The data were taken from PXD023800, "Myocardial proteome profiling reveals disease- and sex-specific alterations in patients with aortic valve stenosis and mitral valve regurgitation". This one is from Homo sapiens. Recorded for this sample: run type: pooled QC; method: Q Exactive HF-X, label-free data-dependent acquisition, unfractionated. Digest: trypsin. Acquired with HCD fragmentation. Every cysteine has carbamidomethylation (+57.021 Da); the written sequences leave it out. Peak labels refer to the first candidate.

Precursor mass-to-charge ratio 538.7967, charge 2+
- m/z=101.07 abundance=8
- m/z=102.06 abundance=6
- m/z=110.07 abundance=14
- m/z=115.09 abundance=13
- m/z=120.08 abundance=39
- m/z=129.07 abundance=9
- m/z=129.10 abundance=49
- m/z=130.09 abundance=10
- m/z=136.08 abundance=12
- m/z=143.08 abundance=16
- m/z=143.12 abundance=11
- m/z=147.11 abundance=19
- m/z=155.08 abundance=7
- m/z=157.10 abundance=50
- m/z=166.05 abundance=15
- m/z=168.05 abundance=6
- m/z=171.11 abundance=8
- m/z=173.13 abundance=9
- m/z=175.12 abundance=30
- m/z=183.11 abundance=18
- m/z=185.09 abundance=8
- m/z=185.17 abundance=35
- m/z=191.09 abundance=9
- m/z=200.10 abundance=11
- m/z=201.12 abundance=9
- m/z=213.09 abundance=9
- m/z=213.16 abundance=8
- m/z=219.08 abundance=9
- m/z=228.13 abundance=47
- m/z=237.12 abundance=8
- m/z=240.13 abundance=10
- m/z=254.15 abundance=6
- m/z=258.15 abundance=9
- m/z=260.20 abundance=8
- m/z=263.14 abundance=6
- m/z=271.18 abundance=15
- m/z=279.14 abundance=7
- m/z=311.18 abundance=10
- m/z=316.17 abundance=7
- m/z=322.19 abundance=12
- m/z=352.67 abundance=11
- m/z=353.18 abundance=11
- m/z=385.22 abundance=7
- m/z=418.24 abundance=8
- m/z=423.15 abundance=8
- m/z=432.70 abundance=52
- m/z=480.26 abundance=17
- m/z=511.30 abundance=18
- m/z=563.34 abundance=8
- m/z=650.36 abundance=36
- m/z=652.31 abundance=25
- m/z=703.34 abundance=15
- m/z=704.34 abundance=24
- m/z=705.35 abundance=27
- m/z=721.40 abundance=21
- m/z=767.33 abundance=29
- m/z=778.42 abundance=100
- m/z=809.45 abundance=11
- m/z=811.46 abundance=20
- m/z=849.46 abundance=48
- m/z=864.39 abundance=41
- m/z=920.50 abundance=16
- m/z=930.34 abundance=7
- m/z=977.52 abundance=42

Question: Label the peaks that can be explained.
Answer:
  778.42 y7
  157.10 b2
  129.10 a2
  849.46 y8
  228.13 b3
  977.52 y10
  120.08 Imm-F
  650.36 y5
  175.12 y1
  721.40 y6
  480.26 y10-H2O^2+
  920.50 y9
  143.08 internal AA
  115.09 internal AA-CO
  322.19 y2
  200.10 internal GAA
  129.07 internal GA
  101.07 Imm-Q
  418.24 y3-NH3

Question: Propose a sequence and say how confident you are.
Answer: VGAAGASQLFR
P(correct): 99%

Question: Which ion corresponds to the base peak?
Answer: m/z 778.42: y7, the last 7 residues (GASQLFR), charge 1+.

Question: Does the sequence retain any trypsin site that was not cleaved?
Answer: It has none.